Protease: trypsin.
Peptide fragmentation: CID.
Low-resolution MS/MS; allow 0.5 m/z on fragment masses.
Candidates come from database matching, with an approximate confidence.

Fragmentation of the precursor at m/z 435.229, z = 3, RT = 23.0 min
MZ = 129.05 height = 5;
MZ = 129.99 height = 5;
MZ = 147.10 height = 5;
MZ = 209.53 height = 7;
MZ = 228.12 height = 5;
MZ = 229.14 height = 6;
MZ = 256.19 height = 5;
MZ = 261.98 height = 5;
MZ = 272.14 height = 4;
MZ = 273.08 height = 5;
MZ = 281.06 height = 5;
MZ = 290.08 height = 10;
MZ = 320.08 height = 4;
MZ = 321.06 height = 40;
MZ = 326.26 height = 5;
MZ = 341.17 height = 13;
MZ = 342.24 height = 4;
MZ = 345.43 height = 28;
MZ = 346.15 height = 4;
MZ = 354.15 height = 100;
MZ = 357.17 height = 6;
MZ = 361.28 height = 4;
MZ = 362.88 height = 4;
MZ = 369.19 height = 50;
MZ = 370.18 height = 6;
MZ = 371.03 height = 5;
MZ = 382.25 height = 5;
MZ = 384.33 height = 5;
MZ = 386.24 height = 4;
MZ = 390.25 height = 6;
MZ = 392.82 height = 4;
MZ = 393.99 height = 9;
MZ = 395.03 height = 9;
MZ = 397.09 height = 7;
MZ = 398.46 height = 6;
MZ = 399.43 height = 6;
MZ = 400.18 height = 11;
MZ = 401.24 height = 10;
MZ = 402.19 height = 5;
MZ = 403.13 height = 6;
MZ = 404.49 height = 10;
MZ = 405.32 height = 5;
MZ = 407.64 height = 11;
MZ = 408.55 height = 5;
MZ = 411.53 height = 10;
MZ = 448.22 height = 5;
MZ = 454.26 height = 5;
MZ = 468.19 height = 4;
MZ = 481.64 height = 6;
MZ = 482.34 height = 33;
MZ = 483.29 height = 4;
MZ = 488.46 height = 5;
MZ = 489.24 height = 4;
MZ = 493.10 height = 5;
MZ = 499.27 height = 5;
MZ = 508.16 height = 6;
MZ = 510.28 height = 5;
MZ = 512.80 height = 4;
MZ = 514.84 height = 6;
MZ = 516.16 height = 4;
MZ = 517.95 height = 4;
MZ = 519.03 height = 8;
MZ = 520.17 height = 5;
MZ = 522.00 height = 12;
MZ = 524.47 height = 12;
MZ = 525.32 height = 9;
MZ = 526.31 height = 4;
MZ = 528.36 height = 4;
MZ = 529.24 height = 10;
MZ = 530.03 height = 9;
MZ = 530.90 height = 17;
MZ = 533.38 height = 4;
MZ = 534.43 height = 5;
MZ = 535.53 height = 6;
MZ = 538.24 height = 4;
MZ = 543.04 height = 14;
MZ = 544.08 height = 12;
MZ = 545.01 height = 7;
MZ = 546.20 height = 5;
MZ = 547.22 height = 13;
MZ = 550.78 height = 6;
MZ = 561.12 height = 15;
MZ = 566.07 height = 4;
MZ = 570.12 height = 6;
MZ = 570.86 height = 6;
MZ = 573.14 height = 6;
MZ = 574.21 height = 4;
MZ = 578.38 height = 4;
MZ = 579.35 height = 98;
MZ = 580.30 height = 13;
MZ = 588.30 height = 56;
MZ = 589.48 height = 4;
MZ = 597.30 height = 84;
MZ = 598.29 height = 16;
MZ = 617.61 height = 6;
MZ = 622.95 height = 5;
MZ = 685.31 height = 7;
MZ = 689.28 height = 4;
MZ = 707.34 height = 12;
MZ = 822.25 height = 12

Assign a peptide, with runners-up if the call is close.
RVILDC(cam)ERDK
Est. probability: 99%
Lower-ranked matches: -

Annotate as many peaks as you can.
147.10 -> y1 | 228.12 -> a2 | 256.19 -> b2 | 290.08 -> b5-H2O^2 | 341.17 -> a3 | 354.15 -> y5^2 | 369.19 -> b3 | 400.18 -> y3-H2O | 411.53 -> y6^2 | 482.34 -> b4 | 483.29 -> b4 13C | 522.00 -> b8^2 | 529.24 -> y4-H2O | 547.22 -> y4 | 579.35 -> b9^2 | 597.30 -> b5 | 598.29 -> b5 13C | 707.34 -> y5 | 822.25 -> y6

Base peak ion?
Peak at m/z 354.15, assigned y5^2: the last 5 residues (CERDK), charge 2+.

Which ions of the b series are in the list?
b2, b3, b4, b5, b8 and b9.

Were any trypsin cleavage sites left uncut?
Yes: after R1 and R8 (2 in all).

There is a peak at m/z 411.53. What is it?
The m/z 411.53 peak is y6^2, meaning the last 6 residues (DCERDK), charge 2+.